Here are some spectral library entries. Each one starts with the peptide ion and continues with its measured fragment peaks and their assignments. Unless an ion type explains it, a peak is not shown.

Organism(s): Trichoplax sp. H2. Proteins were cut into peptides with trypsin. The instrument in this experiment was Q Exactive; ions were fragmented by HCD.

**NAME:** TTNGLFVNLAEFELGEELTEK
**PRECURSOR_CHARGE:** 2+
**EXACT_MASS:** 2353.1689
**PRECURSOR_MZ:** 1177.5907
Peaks
{285.155, 242} "internal-NGL"
{356.154, 111} "b4-H2O+"
{374.168, 236} "b4+"
{377.202, 231} "y3+"
{459.253, 233} "a5+"
{469.243, 236} "b5-H2O+"
{470.225, 162} "b5-NH3+"
{487.250, 58} "b5+"
{490.286, 166} "y4+"
{616.306, 168} "b6-H2O+"
{617.291, 53} "b6-NH3+"
{619.326, 219} "y5+"
{715.380, 52} "b7-H2O+"
{716.365, 56} "b7-NH3+"
{748.368, 118} "y6+"
{805.388, 455} "y7+"
{830.406, 125} "b8-NH3+"
{918.473, 268} "y8+"
{960.504, 120} "b9+"
{1047.517, 280} "y9+"
{1194.582, 420} "y10+"
{1305.609, 57} "y11-H2O+"
{1323.629, 492} "y11+"
{1394.661, 999} "y12+"
{1507.750, 343} "y13+"
{1604.779, 61} "y14-NH3+"
{1621.796, 964} "y14+"
{1720.858, 584} "y15+"
{1867.930, 541} "y16+"
Confidence in the match: 99%

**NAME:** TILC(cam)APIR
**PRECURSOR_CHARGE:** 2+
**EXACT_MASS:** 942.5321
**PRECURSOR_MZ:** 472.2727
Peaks
{70.066, 185} "imm. P"
{74.061, 16} "a1+"
{86.097, 999} "imm. L/I"
{175.118, 105} "y1+"
{187.144, 211} "a2+"
{197.128, 19} "b2-H2O+"
{215.139, 115} "b2+"
{288.202, 45} "y2+"
{456.292, 21} "y4+"
{616.323, 44} "y5+"
{729.401, 39} "y6+"
Confidence in the match: 99%

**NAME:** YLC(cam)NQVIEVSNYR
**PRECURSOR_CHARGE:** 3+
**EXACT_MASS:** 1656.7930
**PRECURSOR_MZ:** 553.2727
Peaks
{136.076, 999} "imm. Y"
{175.119, 547} "y1+"
{249.159, 127} "a2+"
{539.256, 462} "y4+"
{638.323, 334} "y5+"
{679.278, 293} "b5+"
{767.366, 572} "y6+"
{880.454, 121} "y7+"
Confidence in the match: 99%